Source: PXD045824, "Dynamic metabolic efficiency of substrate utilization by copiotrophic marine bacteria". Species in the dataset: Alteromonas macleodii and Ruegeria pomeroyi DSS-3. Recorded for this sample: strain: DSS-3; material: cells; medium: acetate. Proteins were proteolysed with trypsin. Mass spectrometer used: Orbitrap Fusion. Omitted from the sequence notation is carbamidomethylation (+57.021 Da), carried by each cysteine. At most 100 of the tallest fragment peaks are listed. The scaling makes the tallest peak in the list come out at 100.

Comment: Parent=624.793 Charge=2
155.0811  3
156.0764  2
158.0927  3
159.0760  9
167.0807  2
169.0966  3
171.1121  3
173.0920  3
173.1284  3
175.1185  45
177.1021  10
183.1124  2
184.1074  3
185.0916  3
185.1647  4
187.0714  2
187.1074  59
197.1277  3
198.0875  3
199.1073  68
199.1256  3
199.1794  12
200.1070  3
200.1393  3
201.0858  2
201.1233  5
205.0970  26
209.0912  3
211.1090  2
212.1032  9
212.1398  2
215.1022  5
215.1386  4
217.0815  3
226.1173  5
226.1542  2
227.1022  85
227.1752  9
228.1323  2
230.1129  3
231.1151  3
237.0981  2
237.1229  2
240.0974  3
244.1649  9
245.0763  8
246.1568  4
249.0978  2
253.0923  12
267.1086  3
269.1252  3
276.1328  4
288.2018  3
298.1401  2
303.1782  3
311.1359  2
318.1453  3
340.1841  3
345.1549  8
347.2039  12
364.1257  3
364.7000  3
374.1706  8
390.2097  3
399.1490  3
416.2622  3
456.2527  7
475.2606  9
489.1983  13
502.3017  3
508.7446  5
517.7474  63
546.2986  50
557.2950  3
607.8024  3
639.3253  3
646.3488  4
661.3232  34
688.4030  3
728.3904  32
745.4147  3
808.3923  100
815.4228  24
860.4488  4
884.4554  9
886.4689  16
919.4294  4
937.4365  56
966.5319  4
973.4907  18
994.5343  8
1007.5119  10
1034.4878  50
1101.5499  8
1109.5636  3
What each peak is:
mz,ion
155.0811,int. TA-18
158.0927,y1-17
159.0760,int. DA-28
173.0920,int. TA
175.1185,y1
187.0714,int. DA
187.1074,a2
197.1277,int. VP
199.1073,int. PE-28
209.0912,int. PE-18
212.1032,int. QT-18
215.1022,b2
227.1022,int. PE
230.1129,int. QT
246.1568,y2
347.2039,y3
374.1706,int. PEF
475.2606,y4
489.1983,int. PEFD
508.7446,y9-18^2
517.7474,y9^2
546.2986,y5
661.3232,y6
808.3923,y7
919.4294,y8-18
937.4365,y8
1034.4878,y9
Hits:
- DVPEFDAQTAR: 99%
Chemical formula: C53H81N15O20
Explained intensity: 65%
Bond coverage: 9 of 10
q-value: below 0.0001
Protein: Orc1-like AAA ATPase domain-containing protein (SPOA0203, Q5LL26)
Location: 651-661
Protein's organism: Ruegeria pomeroyi
Observed mass: 1247.571 Da
Order taken from the database: D1-V2